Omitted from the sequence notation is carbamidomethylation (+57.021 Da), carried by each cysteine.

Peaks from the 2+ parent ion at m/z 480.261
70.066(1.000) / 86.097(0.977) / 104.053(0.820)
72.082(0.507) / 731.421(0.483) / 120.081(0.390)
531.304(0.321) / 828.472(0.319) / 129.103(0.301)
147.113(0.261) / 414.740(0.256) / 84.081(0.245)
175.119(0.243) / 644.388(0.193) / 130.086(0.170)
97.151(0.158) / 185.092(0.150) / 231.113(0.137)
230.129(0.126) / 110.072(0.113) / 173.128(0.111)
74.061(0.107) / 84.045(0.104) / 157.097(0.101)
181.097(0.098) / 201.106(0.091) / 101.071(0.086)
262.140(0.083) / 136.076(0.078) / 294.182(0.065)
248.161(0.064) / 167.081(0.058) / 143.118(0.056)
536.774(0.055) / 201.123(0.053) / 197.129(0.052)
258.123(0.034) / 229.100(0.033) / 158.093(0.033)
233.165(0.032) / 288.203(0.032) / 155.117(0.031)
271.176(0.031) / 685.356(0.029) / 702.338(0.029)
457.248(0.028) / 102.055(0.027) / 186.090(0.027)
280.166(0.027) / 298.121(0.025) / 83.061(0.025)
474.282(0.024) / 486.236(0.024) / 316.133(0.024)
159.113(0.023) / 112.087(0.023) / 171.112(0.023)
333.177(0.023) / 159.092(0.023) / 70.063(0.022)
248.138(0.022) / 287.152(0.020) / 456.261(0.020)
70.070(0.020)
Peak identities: 70.066 [Imm-P] | 86.097 [Imm-L/I] | 104.053 [Imm-M] | 112.087 [Imm-R-17] | 143.118 [internal LG-28] | 157.097 [internal PS-28] | 158.093 [y1-17] | 159.092 [Imm-W] | 167.081 [internal PS-18] | 171.112 [internal LG] | 173.128 [internal SL-28] | 175.119 [y1] | 185.092 [internal PS] | 201.106 [a2] | 201.123 [internal SL] | 229.100 [b2] | 271.176 [y2-17] | 288.203 [y2] | 298.121 [b3-18] | 316.133 [b3] | 414.740 [y7^2] | 474.282 [y3] | 486.236 [b5] | 531.304 [y4] | 644.388 [y5] | 731.421 [y6] | 828.472 [y7]
Best hit: MPSLGWLR
Conf.: very high
Monoisotopic mass: 958.5059 Da; Bond coverage: 7 of 7; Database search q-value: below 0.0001; Source protein: BCL2/adenovirus E1B 19 kDa protein-interacting protein 2 (Bnip2, O54940); Neutral mass: 958.507 Da

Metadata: The analysed material came from Mus musculus. Conditions of this sample: genotype: wild type. The proteins underwent trypsin digestion. Spectra were acquired by HCD fragmentation.